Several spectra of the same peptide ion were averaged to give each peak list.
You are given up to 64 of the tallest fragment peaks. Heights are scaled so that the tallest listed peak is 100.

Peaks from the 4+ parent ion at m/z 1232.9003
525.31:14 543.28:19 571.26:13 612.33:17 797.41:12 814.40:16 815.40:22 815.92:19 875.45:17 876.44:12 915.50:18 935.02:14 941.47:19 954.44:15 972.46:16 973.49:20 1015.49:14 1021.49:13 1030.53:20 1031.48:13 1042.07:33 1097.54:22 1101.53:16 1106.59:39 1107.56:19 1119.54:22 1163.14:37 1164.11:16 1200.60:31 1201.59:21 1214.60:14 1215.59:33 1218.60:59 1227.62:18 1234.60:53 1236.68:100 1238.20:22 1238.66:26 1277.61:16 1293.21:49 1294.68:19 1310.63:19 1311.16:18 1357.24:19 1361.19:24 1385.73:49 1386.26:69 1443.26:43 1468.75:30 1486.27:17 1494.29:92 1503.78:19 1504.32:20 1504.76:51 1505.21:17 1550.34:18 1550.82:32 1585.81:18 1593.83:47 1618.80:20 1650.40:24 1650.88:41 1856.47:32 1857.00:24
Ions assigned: 525.31 (internal PTNVI), 543.28 (b5), 612.33 (internal PTNVIS), 814.40 (b8), 954.44 (b10-H2O), 972.46 (b10), 1042.07 (y20++), 1101.53 (b11-H2O), 1106.59 (y21++), 1119.54 (b11), 1163.14 (y22++), 1200.60 (b12-H2O), 1201.59 (b12-NH3), 1218.60 (b12), 1236.68 (y23++), 1293.21 (y24++), 1357.24 (y25++), 1385.73 (y26++), 1386.26 (y26++ isotope), 1443.26 (y27++), 1550.34 (y29++), 1550.82 (y29++ isotope), 1593.83 (y30++), 1650.40 (y31++)
Call: IETQAGDVSAFVPTNVISITDGQIFLETNLFNAGIRPAVNPGISVSR
ID confidence: 0.90
Alternatives: n/a
Elemental formula: C219H351N59O70; Calculated mass: 4927.5720 Da; Protein: ATP synthase subunit alpha (atpA, P0ABB0); Position in protein: 330-376; Order taken from the database: I1-A5, G6-V8, S9-A10, P13-V16, I19-T20, T28-R47

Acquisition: In terms of species, the sample is from Escherichia coli. Fragmentation | HCD.